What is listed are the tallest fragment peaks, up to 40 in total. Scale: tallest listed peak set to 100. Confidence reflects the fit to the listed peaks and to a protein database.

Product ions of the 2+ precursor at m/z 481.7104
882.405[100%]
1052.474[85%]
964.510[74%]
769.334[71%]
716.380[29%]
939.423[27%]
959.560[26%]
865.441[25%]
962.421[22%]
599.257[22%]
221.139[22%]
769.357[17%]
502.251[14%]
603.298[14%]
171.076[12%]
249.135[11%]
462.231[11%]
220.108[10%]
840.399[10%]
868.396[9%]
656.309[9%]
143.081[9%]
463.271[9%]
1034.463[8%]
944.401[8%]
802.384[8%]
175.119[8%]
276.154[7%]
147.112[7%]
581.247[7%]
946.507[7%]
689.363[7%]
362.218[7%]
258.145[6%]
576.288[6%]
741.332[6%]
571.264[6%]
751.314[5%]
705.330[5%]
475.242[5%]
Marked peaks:
y1: 175.12
y4: 475.24
y5: 576.29
y6: 705.33
y7: 802.38
Peptide candidates:
1. C(+57.02)PETWGGR (90%)
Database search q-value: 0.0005 | From protein: Protein crumbs homolog 2 (CRB2, Q5IJ48) | Location: 384-391

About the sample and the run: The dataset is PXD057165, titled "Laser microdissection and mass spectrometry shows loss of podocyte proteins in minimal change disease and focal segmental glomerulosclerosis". The sample material stems from Homo sapiens. Experimental condition: material: kidney glomeruli (laser-microdissected, FFPE biopsy); clinical group: membranous nephropathy. Protease used: trypsin. The mass spectrometer used for acquisition was Q Exactive.